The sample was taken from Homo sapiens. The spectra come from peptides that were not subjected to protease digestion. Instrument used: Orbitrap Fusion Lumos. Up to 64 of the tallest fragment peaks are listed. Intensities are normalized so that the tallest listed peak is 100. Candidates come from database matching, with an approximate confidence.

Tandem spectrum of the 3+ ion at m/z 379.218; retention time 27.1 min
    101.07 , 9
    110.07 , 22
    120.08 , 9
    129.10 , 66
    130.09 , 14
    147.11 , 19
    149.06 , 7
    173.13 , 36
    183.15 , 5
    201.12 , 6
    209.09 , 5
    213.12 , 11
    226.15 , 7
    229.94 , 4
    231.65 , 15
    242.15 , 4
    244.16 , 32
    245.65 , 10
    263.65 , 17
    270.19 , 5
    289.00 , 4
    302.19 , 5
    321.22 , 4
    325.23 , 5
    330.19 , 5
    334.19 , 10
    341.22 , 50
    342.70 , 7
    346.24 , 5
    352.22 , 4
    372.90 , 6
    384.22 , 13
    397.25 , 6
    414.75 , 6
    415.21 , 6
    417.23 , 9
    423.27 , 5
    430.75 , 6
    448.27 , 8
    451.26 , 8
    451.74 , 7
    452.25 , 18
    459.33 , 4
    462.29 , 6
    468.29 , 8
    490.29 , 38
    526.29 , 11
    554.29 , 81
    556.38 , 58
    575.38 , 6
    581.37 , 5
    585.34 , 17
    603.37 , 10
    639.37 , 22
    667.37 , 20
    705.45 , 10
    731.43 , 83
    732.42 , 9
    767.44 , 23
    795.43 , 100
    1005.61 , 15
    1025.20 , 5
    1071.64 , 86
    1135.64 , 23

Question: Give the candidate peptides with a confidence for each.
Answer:
1. RLM[+15.9949]HIQPPK [almost certain, 99%]

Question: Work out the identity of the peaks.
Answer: 147.11 y1 | 244.16 y2 | 341.22 y3 | 270.19 b2 | 417.23 b3 | 554.29 b4 | 667.37 b5 | 334.19 b5^2 | 795.43 b6 | 129.10 y1-H2O | 130.09 y1-NH3 | 226.15 y2-H2O | 451.26 y4-H2O | 452.25 y4-NH3 | 490.29 b4-CH4SO | 603.37 b5-CH4SO | 731.43 b6-CH4SO | 526.29 a4 | 639.37 a5 | 1135.64 parent | 101.07 Imm-Q | 110.07 Imm-H

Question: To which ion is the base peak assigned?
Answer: m/z 795.43 is labelled b6, which refers to the first 6 residues (RLMHIQ), charge 1+.

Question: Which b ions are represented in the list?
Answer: b2, b3, b4, b5 and b6.

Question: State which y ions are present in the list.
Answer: y1, y2 and y3.

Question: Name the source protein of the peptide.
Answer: Mediator of RNA polymerase II transcription subunit 19 (MED19, A0JLT2), residues 164 to 172.